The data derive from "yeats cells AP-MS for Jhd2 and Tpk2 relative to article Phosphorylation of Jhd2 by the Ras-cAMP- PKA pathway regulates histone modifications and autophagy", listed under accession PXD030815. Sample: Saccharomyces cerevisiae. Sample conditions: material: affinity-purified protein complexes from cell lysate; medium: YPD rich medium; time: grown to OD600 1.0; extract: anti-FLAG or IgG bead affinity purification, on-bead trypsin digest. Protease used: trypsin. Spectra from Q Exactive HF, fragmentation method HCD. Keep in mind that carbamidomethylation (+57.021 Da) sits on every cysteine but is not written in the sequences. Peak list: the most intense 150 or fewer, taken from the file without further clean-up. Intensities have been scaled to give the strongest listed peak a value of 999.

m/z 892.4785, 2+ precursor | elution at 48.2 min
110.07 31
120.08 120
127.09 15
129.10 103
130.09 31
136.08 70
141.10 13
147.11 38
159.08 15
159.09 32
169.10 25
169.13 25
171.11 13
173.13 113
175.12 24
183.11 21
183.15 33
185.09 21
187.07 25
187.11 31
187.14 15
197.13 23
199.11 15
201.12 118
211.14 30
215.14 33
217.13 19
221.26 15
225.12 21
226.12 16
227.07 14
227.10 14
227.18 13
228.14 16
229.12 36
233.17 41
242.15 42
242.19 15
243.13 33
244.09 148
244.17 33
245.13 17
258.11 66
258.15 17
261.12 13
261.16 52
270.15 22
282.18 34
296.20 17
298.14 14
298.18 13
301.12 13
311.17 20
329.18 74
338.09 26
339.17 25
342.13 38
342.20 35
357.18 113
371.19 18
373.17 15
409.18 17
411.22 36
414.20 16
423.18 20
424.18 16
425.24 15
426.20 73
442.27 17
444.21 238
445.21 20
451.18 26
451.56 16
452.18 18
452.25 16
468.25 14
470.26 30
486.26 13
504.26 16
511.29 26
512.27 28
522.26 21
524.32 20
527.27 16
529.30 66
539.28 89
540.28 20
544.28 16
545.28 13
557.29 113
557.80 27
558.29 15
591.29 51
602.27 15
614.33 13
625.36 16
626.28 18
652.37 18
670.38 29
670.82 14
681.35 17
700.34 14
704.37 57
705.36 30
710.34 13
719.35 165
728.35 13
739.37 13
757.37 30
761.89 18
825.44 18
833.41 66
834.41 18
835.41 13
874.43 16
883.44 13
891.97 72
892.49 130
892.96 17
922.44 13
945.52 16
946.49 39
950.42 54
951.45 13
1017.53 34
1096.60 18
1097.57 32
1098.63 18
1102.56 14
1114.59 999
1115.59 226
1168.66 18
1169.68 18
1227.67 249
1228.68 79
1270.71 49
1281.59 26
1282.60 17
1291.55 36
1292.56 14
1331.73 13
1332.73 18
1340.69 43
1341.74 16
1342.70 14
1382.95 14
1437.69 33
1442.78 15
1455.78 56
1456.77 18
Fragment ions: 1114.59 -> y(10)+; 1227.67 -> y(11)+; 444.21 -> b(4)+; 1115.59 -> y(10)+ iso1; 244.09 -> internal-QD; 201.12 -> b(2)+; 173.13 -> a(2)+; 557.29 -> b(5)+; 357.18 -> internal-IQD; 539.28 -> b(5)-H2O+; 1228.68 -> y(11)+ iso1; 329.18 -> b(3)+; 426.20 -> b(4)-H2O+; 833.41 -> y(7)+; 529.30 -> a(5)+; 704.37 -> y(6)+; 1455.78 -> y(13)+; 591.29 -> y(5)+; 242.15 -> internal-IQ; 946.49 -> y(8)+; 411.22 -> internal-PALE; 229.12 -> internal-DI; 342.20 -> internal-DIL; 282.18 -> internal-LPA; 1017.53 -> y(9)+; 243.13 -> internal-LE; 183.15 -> internal-LP-CO; 215.14 -> internal-LE-CO; 1097.57 -> y(10)-NH3+; 470.26 -> internal-IQDI; 211.14 -> internal-LP; 670.38 -> b(6)+; 169.10 -> internal-PA; 175.12 -> y(1)+; 225.12 -> internal-LE-H2O; 183.11 -> b(2)-H2O+; 311.17 -> b(3)-H2O+; 1456.77 -> y(13)+ iso1; 834.41 -> y(7)+ iso1; 652.37 -> b(6)-H2O+; 504.26 -> y(4)+; 558.29 -> b(5)+ iso1; 835.41 -> y(7)+ iso2; 141.10 -> internal-PA-CO; 227.18 -> internal-IL
ID: SIQDILPALEISNQSR, probability 0.99
Precursor mass error: -2.9 ppm
Share of listed intensity explained: 57%
Cleavages seen: 12 of 15
Protein match: Heat shock protein 60, mitochondrial (HSP60, P19882)
Protein positions: 250-265
Taxon: Saccharomyces cerevisiae
Peptide ends: one end was not made by the enzyme